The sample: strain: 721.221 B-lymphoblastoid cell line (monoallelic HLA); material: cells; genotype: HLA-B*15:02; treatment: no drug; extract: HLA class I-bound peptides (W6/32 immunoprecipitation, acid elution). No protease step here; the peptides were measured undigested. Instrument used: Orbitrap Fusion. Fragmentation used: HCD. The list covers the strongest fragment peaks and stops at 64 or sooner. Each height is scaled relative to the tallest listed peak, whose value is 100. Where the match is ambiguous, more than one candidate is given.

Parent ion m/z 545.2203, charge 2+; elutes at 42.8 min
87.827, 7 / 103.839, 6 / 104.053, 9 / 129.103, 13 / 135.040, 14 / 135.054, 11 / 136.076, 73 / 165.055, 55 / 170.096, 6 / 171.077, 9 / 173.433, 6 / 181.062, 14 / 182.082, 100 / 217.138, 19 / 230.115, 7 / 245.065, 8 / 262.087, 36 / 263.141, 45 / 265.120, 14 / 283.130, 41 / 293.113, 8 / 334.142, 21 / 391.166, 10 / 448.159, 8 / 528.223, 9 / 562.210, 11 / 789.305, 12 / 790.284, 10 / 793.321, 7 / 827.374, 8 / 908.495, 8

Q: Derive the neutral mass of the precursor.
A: Using (m/z − 1.00728) × 2, the mass is 1088.426 Da.

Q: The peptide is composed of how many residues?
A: The peptide has 9 residues.

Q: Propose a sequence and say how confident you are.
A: NM(+15.99)WNTGSTY
Certainty: 99%

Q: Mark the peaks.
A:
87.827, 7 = none / 103.839, 6 = none / 104.053, 9 = M immonium / 129.103, 13 = none / 135.040, 14 = none / 135.054, 11 = none / 136.076, 73 = Y immonium / 165.055, 55 = none / 170.096, 6 = none / 171.077, 9 = none / 173.433, 6 = none / 181.062, 14 = none / 182.082, 100 = y1+ / 217.138, 19 = none / 230.115, 7 = none / 245.065, 8 = none / 262.087, 36 = b2+ / 263.141, 45 = none / 265.120, 14 = y2-H2O+ / 283.130, 41 = y2+ / 293.113, 8 = none / 334.142, 21 = none / 391.166, 10 = none / 448.159, 8 = none / 528.223, 9 = none / 562.210, 11 = b4+ / 789.305, 12 = b7-H2O+ / 790.284, 10 = b7-NH3+ / 793.321, 7 = none / 827.374, 8 = none / 908.495, 8 = none

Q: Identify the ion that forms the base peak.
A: The ion y1+ accounts for m/z 182.082: the last residue (Y), charge 1+.

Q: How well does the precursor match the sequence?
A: The calculated m/z is 545.2189, so the error is +2.5 ppm.